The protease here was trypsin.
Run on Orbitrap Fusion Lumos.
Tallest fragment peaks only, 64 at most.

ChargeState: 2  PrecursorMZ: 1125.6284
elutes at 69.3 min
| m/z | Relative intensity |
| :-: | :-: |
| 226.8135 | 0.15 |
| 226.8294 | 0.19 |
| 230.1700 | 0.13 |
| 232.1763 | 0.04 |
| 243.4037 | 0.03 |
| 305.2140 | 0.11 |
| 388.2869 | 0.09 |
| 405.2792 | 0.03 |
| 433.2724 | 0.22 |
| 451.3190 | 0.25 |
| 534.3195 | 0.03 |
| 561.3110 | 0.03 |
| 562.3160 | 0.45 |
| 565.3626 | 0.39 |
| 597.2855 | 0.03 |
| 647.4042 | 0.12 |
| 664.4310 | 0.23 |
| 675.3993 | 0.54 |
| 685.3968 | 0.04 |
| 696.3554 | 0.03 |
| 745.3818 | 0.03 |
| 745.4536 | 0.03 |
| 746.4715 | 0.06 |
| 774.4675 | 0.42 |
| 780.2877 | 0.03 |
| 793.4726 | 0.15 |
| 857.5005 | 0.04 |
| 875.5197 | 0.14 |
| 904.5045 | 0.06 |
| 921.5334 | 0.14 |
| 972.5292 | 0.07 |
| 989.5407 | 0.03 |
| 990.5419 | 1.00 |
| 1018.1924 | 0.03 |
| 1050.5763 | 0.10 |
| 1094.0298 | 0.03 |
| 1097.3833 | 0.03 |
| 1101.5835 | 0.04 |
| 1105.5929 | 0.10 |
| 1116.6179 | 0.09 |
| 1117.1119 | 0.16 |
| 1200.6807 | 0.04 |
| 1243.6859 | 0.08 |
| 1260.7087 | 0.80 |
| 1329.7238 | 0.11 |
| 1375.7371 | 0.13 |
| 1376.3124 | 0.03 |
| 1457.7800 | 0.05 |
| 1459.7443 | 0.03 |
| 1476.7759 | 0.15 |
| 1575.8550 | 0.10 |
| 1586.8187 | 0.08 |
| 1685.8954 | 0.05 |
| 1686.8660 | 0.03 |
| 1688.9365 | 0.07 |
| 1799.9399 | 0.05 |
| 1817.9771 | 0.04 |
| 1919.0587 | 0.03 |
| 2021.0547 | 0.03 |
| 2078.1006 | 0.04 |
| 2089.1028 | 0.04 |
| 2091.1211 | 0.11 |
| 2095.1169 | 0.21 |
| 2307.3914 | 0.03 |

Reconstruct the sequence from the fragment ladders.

In neutral form, the 2+ precursor at m/z 1125.6284 has a mass of 2249.242 Da.

We read the y series from the C-terminus, starting from water plus a proton (19.018):
y1 451.3190: +432.3012 = K(+304.21)
y2 565.3626: +114.0436 = N
y3 664.4310: +99.0684 = V
y4 793.4726: +129.0416 = E
y5 921.5334: +128.0608 = Q
y6 1050.5763: +129.0429 = E
y8 1260.7087: +210.1324 = maybe L/I + P; order not shown
y9 1375.7371: +115.0284 = D
y10 1476.7759: +101.0388 = T
y11 1575.8550: +99.0791 = V
y12 1688.9365: +113.0815 = L/I
y13 1817.9771: +129.0406 = E
Delta (MH+ - last y): 432.27 = Q with the terminal +304.21

b series from the N-terminal end, starting value H+ (1.007):
b1 433.2724: +432.2651 = Q with the terminal +304.21
b2 562.3160: +129.0436 = E
b3 675.3993: +113.0833 = L/I
b4 774.4675: +99.0682 = V
b5 875.5197: +101.0522 = T
b6 990.5419: +115.0222 = D
b8 1200.6807: +210.1388 = maybe L/I + P; order not shown
b9 1329.7238: +129.0431 = E
b10 1457.7800: +128.0562 = Q
b11 1586.8187: +129.0387 = E
b12 1685.8954: +99.0767 = V
b13 1799.9399: +114.0445 = N
Last b -> MH+ - H2O (whole peptide): 432.30 = K(+304.21)

Sequence with mass gaps: [TMTpro]-QELVTD[gap 210.1388]EQEVNK[TMTpro]. Leu and Ile weigh the same, so both are written L.

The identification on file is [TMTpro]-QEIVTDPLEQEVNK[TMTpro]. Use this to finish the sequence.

PL accounts for the 210.1388 gap (calc. 210.137).
Its calculated mass is 2249.240 Da, and the precursor gives 2249.242.

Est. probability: 99%
Ions assigned:
990.54	b(6)
1260.71	y(8)
675.40	b(3)
562.32	b(2)
774.47	b(4)
565.36	y(2)
451.32	y(1)
664.43	y(3)
433.27	b(1)
1117.11	p-17^2
793.47	y(4)
1476.78	y(10)
921.53	y(5)
875.52	b(5)
1375.74	y(9)
647.40	a(3)
1329.72	b(9)
305.21	whole tag
1050.58	y(6)
1575.86	y(11)
1116.62	p-18^2
1586.82	b(11)
1243.69	y(8)-17
972.53	b(6)-18
1688.94	y(12)
904.50	y(5)-17
746.47	a(4)
1799.94	b(13)
1685.90	b(12)
1457.78	b(10)
1200.68	b(8)
1817.98	y(13)
857.50	b(5)-18
696.36	int. PLEQEV
534.32	a(2)
597.29	int. PLEQE
405.28	a(1)